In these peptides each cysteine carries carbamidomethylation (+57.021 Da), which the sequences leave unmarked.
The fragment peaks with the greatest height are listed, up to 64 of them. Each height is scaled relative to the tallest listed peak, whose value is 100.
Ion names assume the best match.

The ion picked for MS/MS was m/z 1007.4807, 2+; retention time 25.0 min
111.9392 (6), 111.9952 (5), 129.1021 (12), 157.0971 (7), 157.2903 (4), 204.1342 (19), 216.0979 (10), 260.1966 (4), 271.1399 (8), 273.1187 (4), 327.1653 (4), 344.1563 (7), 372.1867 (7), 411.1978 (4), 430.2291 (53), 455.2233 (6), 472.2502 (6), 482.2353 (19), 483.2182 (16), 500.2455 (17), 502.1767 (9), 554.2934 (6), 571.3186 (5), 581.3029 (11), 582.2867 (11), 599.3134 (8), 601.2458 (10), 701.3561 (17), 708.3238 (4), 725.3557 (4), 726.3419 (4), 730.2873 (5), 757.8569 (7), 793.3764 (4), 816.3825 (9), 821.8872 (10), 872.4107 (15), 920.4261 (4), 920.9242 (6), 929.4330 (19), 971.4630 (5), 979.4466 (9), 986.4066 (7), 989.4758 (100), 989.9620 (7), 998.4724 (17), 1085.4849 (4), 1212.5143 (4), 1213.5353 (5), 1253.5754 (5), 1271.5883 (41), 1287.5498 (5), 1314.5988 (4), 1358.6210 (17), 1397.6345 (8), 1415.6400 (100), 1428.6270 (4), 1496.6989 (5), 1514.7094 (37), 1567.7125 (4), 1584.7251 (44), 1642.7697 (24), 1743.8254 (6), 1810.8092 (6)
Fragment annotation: nothing assigned
Candidate: not identified
Measured neutral mass: 2012.947 Da

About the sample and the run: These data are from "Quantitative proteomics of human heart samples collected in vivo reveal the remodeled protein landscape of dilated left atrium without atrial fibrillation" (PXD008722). Taxonomy: Homo sapiens. Experimental condition: material: right atrium biopsy; clinical group: mitral valve regurgitation; fraction: 7. For digestion, trypsin was used. The mass spectrometer used was Q Exactive, with HCD as the fragmentation method.